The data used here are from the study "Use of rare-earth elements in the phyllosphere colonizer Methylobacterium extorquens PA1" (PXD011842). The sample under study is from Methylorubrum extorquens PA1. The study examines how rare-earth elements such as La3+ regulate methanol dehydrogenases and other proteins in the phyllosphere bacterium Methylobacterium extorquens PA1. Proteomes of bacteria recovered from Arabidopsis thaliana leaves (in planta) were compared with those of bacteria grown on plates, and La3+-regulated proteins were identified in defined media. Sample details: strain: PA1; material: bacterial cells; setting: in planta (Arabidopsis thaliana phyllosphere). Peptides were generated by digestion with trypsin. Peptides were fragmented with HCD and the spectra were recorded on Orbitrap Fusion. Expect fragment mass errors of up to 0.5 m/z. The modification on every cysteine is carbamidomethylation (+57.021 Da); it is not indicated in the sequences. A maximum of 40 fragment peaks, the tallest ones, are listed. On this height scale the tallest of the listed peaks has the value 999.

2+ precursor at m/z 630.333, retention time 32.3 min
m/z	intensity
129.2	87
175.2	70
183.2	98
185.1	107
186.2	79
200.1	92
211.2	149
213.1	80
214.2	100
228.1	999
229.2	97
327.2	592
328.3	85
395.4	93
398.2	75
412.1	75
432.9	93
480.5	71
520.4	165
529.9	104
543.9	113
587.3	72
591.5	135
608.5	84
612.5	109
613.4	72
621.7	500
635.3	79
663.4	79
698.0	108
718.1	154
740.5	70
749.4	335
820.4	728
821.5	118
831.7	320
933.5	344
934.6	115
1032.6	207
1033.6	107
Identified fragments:
520.4  y6
635.3  y7
749.4  y8
820.4  y9
933.5  y10
1032.6  y11
228.1  b2
327.2  b3
740.5  b7
129.2  y1-H2O
211.2  b2-NH3
608.5  b6-NH3
412.1  a4
200.1  a2 or y2-H2O
621.7  prec-H2O++
821.5  y9 13C
934.6  y10 13C
1033.6  y11 13C
First choice: INVLANDSGGTAK
Chance of being right: 0.99
Lower-ranked matches: none in contention
PTMs: none
Formula: C52H90N16O20
Matched intensity: 68%
Cleavages seen: 6 of 12
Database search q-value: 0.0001
Protein: VCBS domain-containing protein (KEC54_00535, A0AAX3WF91)
Location: 33-45
Order not shown by the fragments: I1-N2, S8-K13